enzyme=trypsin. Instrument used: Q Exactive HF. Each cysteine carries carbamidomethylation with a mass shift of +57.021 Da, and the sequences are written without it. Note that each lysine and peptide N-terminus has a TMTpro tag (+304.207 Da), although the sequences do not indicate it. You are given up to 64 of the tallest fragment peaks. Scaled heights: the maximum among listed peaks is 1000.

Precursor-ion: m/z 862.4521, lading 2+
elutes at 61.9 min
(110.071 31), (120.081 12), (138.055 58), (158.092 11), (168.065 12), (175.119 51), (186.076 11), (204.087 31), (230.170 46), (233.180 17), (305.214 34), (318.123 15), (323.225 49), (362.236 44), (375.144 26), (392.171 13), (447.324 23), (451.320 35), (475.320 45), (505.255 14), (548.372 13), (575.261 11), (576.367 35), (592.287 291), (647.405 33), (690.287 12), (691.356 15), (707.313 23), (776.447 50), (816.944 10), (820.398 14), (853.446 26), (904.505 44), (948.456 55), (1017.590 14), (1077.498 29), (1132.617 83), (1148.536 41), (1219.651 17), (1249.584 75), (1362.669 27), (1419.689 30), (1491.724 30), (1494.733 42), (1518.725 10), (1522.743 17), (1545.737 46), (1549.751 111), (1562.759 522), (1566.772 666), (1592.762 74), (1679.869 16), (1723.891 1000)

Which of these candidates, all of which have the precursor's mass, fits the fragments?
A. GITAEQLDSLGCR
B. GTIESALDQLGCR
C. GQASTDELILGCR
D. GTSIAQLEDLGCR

The answer is A, GITAEQLDSLGCR.

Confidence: very high
Labelled peaks:
precursor: 1723.891
y5: 592.287
b8: 1132.617
y11: 1249.584
y8: 948.456
y1: 175.119
b5: 776.447
b2: 475.320
b6: 904.505
b1: 362.236
y10: 1148.536
b3: 576.367
whole tag: 305.214
b4: 647.405
y9: 1077.498
y12: 1362.669
precursor-H2O++: 853.446
y3-NH3: 375.144
y6: 707.313
a2: 447.324
b9: 1219.651
y2-NH3: 318.123
y4: 505.255
y7: 820.398
b7: 1017.590
a3: 548.372
y3: 392.171
y6-NH3: 690.287
y1-NH3: 158.092
y5-NH3: 575.261